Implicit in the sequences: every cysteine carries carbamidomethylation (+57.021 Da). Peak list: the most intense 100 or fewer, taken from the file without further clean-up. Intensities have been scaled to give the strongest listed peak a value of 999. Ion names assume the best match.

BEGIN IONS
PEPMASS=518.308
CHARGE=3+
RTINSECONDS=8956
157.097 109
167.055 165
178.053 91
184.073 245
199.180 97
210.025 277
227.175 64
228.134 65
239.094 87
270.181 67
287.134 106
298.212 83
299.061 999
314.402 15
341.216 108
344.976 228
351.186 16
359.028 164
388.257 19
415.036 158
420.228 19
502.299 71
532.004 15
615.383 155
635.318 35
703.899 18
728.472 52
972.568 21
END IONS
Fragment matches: 388.257 y3+ +LQK; 502.299 y4+ +N; 615.383 y5+ +L; 728.472 y6+ +I; 157.097 b1+ +[Carbamyl]-I; 270.181 b2+ +I; 341.216 b3+ +A
Call: [Carbamyl]-IIAIQNEILNLQK (probable)
Mods: carbamylation on the N-terminus
Chemical formula: C69H121N19O21
Calculated mass: 1551.8984 Da
Explained intensity: 16%
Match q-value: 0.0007
Organism: Salmo salar

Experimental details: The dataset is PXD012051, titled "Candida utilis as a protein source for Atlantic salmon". Sample source (organism): Salmo salar. Recorded for this sample: material: blood plasma. Digestion protease: trypsin. The experiment used Q Exactive as its mass spectrometer.